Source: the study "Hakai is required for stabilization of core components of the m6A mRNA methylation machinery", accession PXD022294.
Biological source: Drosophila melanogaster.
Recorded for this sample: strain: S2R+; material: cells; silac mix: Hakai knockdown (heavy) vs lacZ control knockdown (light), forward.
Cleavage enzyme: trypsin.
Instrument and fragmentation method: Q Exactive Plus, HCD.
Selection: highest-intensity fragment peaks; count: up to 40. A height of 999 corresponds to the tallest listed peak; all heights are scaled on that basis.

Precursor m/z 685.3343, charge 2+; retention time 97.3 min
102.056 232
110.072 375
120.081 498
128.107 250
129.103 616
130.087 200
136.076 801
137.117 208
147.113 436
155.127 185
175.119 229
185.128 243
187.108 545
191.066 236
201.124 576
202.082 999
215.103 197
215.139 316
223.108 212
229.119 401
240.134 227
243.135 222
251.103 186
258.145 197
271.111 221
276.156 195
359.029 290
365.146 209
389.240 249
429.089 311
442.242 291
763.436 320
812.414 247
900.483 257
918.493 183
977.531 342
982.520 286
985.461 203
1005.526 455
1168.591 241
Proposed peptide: SNYSW[+15.9949]DIVIEK
Match confidence: 0.70
Peaks accounted for: y1 at 147.113 | y2 at 276.156 | y3 at 389.240 | y7 at 918.493 | y8 at 1005.526 | y9 at 1168.591 | b2 at 202.082 | b3 at 365.146 | y1-H2O at 129.103 | y1-NH3 at 130.087 | y2-H2O at 258.145 | y7-H2O at 900.483 | imm E at 102.056 | imm Y at 136.076